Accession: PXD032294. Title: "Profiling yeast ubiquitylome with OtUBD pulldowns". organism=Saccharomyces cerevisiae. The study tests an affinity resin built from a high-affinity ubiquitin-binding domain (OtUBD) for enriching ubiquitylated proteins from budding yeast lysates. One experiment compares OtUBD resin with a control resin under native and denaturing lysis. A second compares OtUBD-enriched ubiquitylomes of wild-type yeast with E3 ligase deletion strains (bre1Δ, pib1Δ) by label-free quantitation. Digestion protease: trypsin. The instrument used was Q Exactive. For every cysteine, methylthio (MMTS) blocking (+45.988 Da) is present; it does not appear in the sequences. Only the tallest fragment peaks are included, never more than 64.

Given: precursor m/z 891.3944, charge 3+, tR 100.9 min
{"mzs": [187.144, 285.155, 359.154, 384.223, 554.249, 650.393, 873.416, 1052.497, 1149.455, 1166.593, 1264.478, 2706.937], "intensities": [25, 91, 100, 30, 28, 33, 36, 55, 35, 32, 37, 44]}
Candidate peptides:
1. (carb)-LQVVSHETDINEDEEEAHYEDK, 35%
Ions assigned:
285.16  b2+
384.22  b3+
554.25  y4+
1052.50  b9+
1149.46  y9+
1264.48  y10+